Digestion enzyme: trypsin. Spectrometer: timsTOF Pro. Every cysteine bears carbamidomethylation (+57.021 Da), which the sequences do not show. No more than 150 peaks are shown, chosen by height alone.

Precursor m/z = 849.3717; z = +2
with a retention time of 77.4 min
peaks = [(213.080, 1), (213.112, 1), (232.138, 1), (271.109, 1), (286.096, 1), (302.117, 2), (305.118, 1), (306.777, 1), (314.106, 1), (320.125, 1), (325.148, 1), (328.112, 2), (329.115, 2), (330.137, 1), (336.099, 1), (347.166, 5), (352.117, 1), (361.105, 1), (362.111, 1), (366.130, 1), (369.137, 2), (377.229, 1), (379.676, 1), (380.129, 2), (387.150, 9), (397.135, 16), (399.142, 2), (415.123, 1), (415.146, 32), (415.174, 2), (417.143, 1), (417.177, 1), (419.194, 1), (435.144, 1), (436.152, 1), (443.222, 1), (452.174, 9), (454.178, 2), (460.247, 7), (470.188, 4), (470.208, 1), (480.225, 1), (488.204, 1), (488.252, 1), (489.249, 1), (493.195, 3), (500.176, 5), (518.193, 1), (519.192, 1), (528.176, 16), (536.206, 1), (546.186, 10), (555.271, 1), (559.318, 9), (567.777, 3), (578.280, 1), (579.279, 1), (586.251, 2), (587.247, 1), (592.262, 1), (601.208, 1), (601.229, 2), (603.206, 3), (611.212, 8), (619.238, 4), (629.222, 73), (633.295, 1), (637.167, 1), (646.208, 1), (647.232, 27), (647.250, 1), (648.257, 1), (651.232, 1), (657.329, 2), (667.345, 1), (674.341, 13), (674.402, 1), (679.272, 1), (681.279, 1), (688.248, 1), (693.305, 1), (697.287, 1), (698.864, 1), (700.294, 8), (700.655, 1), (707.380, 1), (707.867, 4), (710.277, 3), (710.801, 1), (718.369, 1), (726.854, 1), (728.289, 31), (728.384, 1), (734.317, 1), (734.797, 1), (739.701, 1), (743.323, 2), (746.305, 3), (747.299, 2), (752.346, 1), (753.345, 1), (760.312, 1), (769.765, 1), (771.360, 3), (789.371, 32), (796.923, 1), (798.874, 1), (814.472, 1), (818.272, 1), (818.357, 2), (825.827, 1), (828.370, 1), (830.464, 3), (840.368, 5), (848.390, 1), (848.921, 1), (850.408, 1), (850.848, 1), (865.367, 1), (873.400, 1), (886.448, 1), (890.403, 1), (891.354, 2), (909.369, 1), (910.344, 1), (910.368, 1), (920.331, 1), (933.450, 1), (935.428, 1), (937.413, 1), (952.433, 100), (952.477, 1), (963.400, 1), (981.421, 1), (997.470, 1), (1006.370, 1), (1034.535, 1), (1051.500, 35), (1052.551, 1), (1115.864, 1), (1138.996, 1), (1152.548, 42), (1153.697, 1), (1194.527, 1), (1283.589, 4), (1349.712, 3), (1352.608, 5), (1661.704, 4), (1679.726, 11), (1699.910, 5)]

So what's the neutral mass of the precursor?
Neutral mass: 1696.729 Da; formula: (m/z − 1.00728) × 2.

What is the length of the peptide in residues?
15 residues in total.

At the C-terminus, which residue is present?
Arginine [R].

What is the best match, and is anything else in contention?
[-17.0265]-QTDSMTVYDDVLDGR (99%)

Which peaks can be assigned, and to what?
232.138	y2
347.166	y3
460.247	y4
559.318	y5
674.341	y6
789.371	y7
952.433	y8
1051.500	y9
1152.548	y10
1283.589	y11
743.323	y13^2
328.112	b3
415.146	b4
546.186	b5
647.232	b6
746.305	b7
909.369	b8
330.137	y3-NH3
443.222	y4-NH3
771.360	y7-H2O
567.777	y10-H2O^2
633.295	y11-H2O^2
1352.608	y12-H2O
734.317	y13-H2O^2
397.135	b4-H2O
528.176	b5-H2O
629.222	b6-H2O
728.289	b7-H2O
891.354	b8-H2O
1006.370	b9-H2O
387.150	a4
518.193	a5
619.238	a6
840.368	prec-H2O^2
302.117	internal SMT-H2O
320.125	internal SMT
419.194	internal SMTV

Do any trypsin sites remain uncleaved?
Zero.

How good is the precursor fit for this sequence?
A theoretical m/z of 849.3698 puts the error at +2.2 ppm.